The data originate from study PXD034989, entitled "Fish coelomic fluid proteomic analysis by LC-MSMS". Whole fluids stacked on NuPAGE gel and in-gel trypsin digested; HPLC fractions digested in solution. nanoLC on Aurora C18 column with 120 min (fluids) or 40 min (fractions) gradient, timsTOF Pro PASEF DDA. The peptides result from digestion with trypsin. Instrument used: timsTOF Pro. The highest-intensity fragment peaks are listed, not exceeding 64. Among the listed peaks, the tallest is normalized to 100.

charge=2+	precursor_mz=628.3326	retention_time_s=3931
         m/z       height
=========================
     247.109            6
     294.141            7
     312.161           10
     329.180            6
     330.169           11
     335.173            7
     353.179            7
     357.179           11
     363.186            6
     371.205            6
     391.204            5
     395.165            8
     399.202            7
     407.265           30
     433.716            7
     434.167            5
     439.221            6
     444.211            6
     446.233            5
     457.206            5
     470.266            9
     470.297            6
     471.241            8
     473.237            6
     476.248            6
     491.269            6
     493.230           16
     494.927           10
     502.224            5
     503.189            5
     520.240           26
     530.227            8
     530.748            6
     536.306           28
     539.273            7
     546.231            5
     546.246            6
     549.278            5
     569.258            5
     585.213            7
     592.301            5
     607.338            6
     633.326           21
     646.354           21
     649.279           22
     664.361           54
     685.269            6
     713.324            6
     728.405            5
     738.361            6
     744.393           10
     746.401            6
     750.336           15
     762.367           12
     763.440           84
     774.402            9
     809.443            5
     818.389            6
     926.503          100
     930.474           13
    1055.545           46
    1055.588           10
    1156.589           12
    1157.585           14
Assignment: VTEYVQELFK
Confidence: 0.99
PTMs: none | Mass error: +0.8 ppm | Explained intensity: 57% | Cleavages seen: 7 of 9 | Measured neutral mass: 1254.651 Da
Assigned peaks: b3-H2O 312.161, b3 330.169, int(VQE) 357.179, y3 407.265, b4 493.230, int(EYVQ) 520.240, y4 536.306, b5 592.301, y5-H2O 646.354, y5 664.361, y6-NH3 746.401, y6 763.440, y7 926.503, y8 1055.545, y9 1156.589, y9 M+1 1157.585